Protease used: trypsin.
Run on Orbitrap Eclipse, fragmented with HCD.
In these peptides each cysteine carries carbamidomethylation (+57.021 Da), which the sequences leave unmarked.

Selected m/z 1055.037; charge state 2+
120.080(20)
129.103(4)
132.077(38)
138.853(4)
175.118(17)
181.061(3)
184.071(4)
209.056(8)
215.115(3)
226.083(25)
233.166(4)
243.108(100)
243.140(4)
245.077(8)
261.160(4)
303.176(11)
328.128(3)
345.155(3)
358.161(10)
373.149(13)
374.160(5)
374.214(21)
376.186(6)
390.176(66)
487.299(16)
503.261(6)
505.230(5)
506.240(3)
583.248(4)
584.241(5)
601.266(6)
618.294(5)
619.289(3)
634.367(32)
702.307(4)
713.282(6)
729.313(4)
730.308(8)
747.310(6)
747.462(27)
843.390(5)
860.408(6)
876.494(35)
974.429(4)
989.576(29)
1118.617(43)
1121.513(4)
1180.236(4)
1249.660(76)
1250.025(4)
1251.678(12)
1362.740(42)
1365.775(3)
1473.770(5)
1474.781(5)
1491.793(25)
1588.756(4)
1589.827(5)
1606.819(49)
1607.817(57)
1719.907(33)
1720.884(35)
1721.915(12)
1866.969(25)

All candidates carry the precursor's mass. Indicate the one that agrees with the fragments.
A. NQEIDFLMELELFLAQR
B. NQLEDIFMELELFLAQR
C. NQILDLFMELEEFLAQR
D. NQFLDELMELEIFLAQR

Selected: D, NQFLDELMELEIFLAQR.

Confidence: confident
What each peak is: y1 +R at 175.12, y2 +Q at 303.18, y3 +A at 374.21, y4 +L at 487.30, y5 +F at 634.37, y7 +EI at 876.49, y8 +L at 989.58, y9 +E at 1118.62, y10 +M at 1249.66, y11 +L at 1362.74, y12 +E at 1491.79, y13 +D at 1606.82, y14 +L at 1719.91, y15 +F at 1866.97, b2 +NQ at 243.11, b3 +F at 390.18, b4 +L at 503.26, b5 +D at 618.29, b7 +EL at 860.41, y12-H2O at 1473.77, b2-NH3 at 226.08, b3-NH3 at 373.15, b5-NH3 at 601.27, b6-H2O at 729.31, b6-NH3 at 730.31, b7-NH3 at 843.39, b8-NH3 at 974.43, a2 at 215.12, FL-CO internal at 233.17, DE internal at 245.08, FL internal at 261.16, LDE internal at 358.16, FLD internal at 376.19, FLDE internal at 505.23, Imm-F at 120.08, y12-H2O iso1 at 1474.78, y13 iso1 at 1607.82